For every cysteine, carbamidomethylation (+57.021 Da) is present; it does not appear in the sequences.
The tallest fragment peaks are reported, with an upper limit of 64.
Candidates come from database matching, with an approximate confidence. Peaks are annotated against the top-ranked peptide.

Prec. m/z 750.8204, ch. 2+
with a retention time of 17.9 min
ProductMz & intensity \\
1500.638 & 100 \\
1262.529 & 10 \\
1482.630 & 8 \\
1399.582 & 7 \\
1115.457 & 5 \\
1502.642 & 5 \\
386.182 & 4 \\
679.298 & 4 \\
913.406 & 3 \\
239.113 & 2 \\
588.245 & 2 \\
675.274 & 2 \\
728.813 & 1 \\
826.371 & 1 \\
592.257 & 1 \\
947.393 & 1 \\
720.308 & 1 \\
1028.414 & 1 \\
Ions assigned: y6 at 679.298, y7 at 826.371, y8 at 913.406, y9 at 1028.414, y10 at 1115.457, y11 at 1262.529, y12 at 1399.582, b2 at 239.113, b3 at 386.182, b5 at 588.245, b6 at 675.274, parent at 1500.638
Suggested sequence: THFSDSFSSSENR (confidence 0.99)
Calculated mass: 1499.6277 Da; Mass error: -1.0 ppm; Matched intensity: 88%; Termini: one end was not made by the enzyme; Stretches of unproven order: S8-R13

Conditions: Source species: Flavobacterium johnsoniae. The enzyme used for digestion was trypsin. Data were collected on timsTOF Pro.